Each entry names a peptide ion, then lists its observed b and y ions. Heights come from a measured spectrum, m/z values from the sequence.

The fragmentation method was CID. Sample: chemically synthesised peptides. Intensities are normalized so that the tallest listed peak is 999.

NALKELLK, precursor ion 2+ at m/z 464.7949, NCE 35
147.113 150 y1
186.087 210 b2
260.197 90 y2
278.658 30 b5²⁺
299.171 330 b3
372.255 180 y6²⁺
373.281 220 y3
391.742 20 b7²⁺
407.773 529 y7²⁺
427.266 20 b4
502.324 370 y4
556.309 140 b5
630.419 799 y5
669.393 150 b6
743.503 999 y6
782.477 390 b7
814.540 50 y7

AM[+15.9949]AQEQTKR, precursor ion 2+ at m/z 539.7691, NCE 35
175.119 114 y1
219.080 159 b2
290.117 68 b3
303.214 136 y2
395.214 114 y6²⁺
404.262 159 y3
430.733 704 y7²⁺
504.251 818 y8²⁺
532.320 681 y4
661.363 704 y5
675.277 45 b6
789.421 295 y6
860.458 999 y7

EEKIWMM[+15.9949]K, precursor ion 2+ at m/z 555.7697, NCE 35
425.189 200 y3
426.727 400 y6²⁺
482.717 799 b7²⁺
491.248 599 y7²⁺
611.268 999 y4
724.352 400 y5

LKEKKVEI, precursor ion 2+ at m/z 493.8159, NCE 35
242.186 140 b2
244.658 30 y4²⁺
261.145 20 y2
360.213 20 y3
363.747 50 b6²⁺
371.229 170 b3
373.226 20 y6²⁺
428.269 559 b7²⁺
437.274 999 y7²⁺
488.308 70 y4
499.324 30 b4
616.403 180 y5
627.419 70 b5
726.487 130 b6
745.445 579 y6
855.530 50 b7
873.540 60 y7

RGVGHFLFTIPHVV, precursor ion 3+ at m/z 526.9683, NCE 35
217.155 64 y2
254.143 213 b5²⁺
313.198 106 b3
327.677 999 b6²⁺
354.214 43 y3
370.220 319 b4
384.219 999 b7²⁺
451.266 510 y4
457.753 319 b8²⁺
463.279 43 y8²⁺
507.279 617 b5
508.277 531 b9²⁺
564.350 213 y5
613.346 106 b11²⁺
654.347 149 b6
665.398 298 y6
681.875 574 b12²⁺
683.388 64 y12²⁺
767.431 64 b7
812.466 574 y7
925.551 170 y8
1128.631 43 b10

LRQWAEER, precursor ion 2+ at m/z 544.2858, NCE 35
175.119 210 y1
252.624 30 y4²⁺
270.192 90 b2
304.162 679 y2
392.709 10 b6²⁺
398.251 40 b3
433.204 40 y3
487.744 50 y7²⁺
504.241 90 y4
584.330 60 b4
655.367 140 b5
690.321 160 y5
784.410 999 b6
818.379 250 y6
913.453 470 b7